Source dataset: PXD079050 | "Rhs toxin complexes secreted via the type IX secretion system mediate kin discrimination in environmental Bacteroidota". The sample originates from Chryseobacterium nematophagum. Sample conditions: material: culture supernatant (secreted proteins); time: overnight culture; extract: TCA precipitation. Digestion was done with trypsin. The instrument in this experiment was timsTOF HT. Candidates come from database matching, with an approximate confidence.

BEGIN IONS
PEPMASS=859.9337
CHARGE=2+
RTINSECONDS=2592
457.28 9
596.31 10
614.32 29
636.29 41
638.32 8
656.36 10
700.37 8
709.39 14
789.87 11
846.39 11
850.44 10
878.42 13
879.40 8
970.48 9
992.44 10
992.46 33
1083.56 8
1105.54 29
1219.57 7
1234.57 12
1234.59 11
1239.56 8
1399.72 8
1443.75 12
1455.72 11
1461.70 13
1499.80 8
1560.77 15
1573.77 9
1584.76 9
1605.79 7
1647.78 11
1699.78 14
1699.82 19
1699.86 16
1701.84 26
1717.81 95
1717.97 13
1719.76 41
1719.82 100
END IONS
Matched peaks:
y6 636.29
y8 +EI 878.42
y9 +N 992.46
y10 +I 1105.54
y11 +E 1234.57
y14 +GGL 1461.70
y15 +V 1560.77
y16 +S 1647.78
b7 614.32
b10 +INE 970.48
b11 +I 1083.56
b7-H2O 596.31
b8-H2O 709.39
Best candidate: ASVGGLEINEIGGM[+15.9949]MPK (55%); else ASVGGLEINEIGGMM[+15.9949]PK (45%)
Localization is not certain.
From protein: Aminotransferase class I/II-fold pyridoxal phosphate-dependent enzyme (D1632_11650, A0A3M7L6C9) | Measured neutral mass: 1717.853 Da